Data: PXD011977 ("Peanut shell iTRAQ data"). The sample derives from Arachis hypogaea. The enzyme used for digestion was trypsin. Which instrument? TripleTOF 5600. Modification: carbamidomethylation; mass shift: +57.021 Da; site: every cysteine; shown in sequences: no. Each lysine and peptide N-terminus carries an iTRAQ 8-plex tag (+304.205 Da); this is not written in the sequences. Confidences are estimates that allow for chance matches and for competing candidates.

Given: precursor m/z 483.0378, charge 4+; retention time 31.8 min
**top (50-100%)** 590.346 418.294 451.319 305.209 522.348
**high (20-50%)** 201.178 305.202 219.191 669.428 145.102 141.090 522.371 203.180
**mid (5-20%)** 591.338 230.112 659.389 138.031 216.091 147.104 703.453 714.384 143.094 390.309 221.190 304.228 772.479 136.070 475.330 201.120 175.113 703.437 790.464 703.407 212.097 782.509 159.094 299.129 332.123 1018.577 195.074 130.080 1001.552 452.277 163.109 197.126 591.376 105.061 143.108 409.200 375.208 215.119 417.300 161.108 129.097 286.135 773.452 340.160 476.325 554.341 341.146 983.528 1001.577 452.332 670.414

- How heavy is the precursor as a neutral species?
  1928.122 Da, the result of (m/z minus 1.00728) times 4.

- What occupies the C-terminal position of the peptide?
  Lysine, written K.

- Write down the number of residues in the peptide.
  12 amino acid residues.

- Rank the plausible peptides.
  LGDLSQTQIFAK (0.99)

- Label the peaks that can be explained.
  b3: 590.346
b1: 418.294
y1: 451.319
y2: 522.348
y3: 669.428
a1: 390.309
b4: 703.437
b5: 790.464
y4: 782.509
b7-18: 1001.552

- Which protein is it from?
  Pyruvate kinase (Ahy_A02g005572, A0A445E7K7), residues 308 to 319 (other genes whose proteins hold it: 2).

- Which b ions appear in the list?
  b1, b3, b4 and b5.

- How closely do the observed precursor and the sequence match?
  We calculate m/z 483.0371, so the error is +1.5 ppm.